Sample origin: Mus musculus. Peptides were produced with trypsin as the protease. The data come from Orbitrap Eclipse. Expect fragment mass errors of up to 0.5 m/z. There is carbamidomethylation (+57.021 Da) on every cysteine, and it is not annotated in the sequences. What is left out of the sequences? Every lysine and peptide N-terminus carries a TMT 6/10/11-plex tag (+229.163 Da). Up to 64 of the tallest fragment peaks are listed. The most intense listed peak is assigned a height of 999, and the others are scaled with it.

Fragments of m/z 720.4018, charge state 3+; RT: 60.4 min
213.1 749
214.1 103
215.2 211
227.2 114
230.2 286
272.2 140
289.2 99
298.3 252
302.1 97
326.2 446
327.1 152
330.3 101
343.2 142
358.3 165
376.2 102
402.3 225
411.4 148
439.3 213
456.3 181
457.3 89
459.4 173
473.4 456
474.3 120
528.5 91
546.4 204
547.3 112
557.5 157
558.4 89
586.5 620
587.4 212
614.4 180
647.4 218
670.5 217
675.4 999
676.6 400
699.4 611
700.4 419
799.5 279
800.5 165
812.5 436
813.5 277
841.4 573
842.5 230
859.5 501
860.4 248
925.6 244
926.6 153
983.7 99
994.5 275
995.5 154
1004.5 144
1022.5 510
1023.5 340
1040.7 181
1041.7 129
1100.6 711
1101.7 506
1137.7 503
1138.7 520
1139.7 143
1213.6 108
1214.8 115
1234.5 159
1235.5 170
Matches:
1. QTSEPSYPDILLIAINR | 99%
Monoisotopic mass: 2158.1837 Da
Error: -0.0 ppm
Bonds covered: 14 of 16
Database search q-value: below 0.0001
From protein: Unconventional myosin-VIIb (Myo7b, Q99MZ6)
Protein positions: 2013-2029
Measured neutral mass: 2158.184 Da
Stretches of unproven order: P5-S6, N16-R17
Annotation:
213.1 749 n/a
214.1 103 n/a
215.2 211 n/a
227.2 114 n/a
230.2 286 n/a
272.2 140 y2-17
289.2 99 y2
298.3 252 n/a
302.1 97 n/a
326.2 446 n/a
327.1 152 n/a
330.3 101 a1
343.2 142 n/a
358.3 165 b1
376.2 102 n/a
402.3 225 y3
411.4 148 n/a
439.3 213 n/a
456.3 181 n/a
457.3 89 n/a
459.4 173 b2
473.4 456 y4
474.3 120 y4 M+1
528.5 91 n/a
546.4 204 b3
547.3 112 n/a
557.5 157 n/a
558.4 89 n/a
586.5 620 y5
587.4 212 y5 M+1
614.4 180 n/a
647.4 218 n/a
670.5 217 n/a
675.4 999 b4
676.6 400 n/a
699.4 611 y6
700.4 419 n/a
799.5 279 n/a
800.5 165 n/a
812.5 436 y7
813.5 277 y7 M+1
841.4 573 b6-18
842.5 230 b6-18 M+1
859.5 501 b6
860.4 248 b6 M+1
925.6 244 y8
926.6 153 y8 M+1
983.7 99 n/a
994.5 275 a7
995.5 154 n/a
1004.5 144 b7-18
1022.5 510 b7
1023.5 340 b7 M+1
1040.7 181 y9
1041.7 129 y9 M+1
1100.6 711 n/a
1101.7 506 n/a
1137.7 503 y10
1138.7 520 n/a
1139.7 143 n/a
1213.6 108 n/a
1214.8 115 n/a
1234.5 159 b9
1235.5 170 n/a